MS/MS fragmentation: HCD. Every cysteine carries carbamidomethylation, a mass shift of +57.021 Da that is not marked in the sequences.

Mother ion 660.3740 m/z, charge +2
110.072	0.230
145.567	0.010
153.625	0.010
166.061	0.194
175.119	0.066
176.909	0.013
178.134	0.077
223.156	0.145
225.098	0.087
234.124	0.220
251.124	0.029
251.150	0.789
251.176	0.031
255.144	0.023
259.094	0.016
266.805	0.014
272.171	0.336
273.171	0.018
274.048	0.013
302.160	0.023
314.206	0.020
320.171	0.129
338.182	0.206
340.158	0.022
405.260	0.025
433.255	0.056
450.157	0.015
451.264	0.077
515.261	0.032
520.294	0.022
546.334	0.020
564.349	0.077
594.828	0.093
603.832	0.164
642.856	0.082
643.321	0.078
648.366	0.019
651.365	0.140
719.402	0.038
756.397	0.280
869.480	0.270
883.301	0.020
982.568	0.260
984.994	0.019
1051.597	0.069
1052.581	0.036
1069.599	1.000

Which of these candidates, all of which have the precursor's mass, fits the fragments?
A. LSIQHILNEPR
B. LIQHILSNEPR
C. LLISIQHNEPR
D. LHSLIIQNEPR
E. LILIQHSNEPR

Final answer: D, LHSLIIQNEPR. Matching the b and y ions to the spectrum gives 5 for A, 4 for B, 4 for C, 13 for D and 4 for E.

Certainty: almost certain
Explained peaks: 175.12 is y1 | 272.17 is y2 | 515.26 is y4 | 643.32 is y5 | 756.40 is y6 | 869.48 is y7 | 982.57 is y8 | 1069.60 is y9 | 603.83 is y10^2+ | 251.15 is b2 | 338.18 is b3 | 451.26 is b4 | 564.35 is b5 | 255.14 is y2-NH3 | 1051.60 is y9-H2O | 1052.58 is y9-NH3 | 594.83 is y10-H2O^2+ | 320.17 is b3-H2O | 433.26 is b4-H2O | 546.33 is b5-H2O | 223.16 is a2 | 651.37 is precursor-H2O^2+ | 225.10 is internal-HS | 314.21 is internal-SLI | 110.07 is immonium H